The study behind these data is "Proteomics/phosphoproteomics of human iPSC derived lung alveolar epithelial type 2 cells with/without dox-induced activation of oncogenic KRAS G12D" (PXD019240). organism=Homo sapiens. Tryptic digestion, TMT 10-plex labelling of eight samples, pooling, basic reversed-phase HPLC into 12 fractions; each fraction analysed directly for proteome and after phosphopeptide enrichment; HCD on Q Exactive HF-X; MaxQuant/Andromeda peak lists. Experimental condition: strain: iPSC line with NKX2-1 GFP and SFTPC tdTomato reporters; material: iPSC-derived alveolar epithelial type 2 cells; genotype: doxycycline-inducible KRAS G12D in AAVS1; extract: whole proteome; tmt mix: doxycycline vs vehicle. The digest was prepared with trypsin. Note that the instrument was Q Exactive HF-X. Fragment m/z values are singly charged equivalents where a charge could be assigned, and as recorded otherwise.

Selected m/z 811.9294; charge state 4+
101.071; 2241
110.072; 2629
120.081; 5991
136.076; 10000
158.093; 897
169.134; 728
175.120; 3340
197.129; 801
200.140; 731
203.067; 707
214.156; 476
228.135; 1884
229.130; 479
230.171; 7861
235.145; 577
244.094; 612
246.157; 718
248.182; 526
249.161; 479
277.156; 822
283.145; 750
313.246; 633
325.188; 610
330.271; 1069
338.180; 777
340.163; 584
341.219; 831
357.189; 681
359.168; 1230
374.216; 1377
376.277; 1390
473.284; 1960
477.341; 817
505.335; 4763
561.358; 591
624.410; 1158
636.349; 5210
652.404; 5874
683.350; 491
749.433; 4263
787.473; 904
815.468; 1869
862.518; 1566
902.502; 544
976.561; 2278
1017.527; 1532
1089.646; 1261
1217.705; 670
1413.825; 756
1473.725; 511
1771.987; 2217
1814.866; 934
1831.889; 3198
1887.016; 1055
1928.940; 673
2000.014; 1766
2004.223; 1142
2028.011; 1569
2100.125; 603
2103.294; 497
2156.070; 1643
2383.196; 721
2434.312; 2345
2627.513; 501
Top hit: K(+229.16)FFYSDQNVDSRDPVQLNLLYVQAR
Est. probability: 85%
Competing matches: (+229.16)-KFFYSDQNVDSRDPVQLNLLYVQAR, probability 15%
PTMs: a TMT 6/10/11-plex tag on K1
Calculated monoisotopic mass: 3243.6880 Da
Mass error: +0.2 ppm
Intensity explained: 87%
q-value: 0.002
Observed mass: 3243.688 Da
Order not fixed by the main ion series: K1-F2, N8-V9, S11-D13
Peak labels (best match):
101.071,Q immonium
120.081,F immonium
136.076,Y immonium
158.093,y(1)-NH3
169.134,int. PV-CO
175.120,y(1)
197.129,int. PV
200.140,int. VQ-CO
203.067,int. SD
228.135,int. VQ
229.130,y(2)-NH3
230.171,whole tag
244.094,int. DQ
246.157,y(2)
249.161,int. LY-CO
277.156,int. LY
325.188,int. PVQ
330.271,a(1)
341.219,int. VQL
357.189,y(3)-NH3
359.168,int. DSR
374.216,y(3)
473.284,y(4)
477.341,a(2)
505.335,b(2)
624.410,a(3)
636.349,y(5)
652.404,b(3)
749.433,y(6)
787.473,a(4)
815.468,b(4)
862.518,y(7)
902.502,b(5)
976.561,y(8)
1017.527,b(6)
1089.646,y(9)
1217.705,y(10)
1413.825,y(12)
1473.725,b(10)
1771.987,y(15)
1814.866,b(13)-NH3
1831.889,b(13)
1887.016,y(16)
1928.940,b(14)
2000.014,a(15)
2028.011,b(15)
2100.125,y(18)
2156.070,b(16)
2383.196,b(18)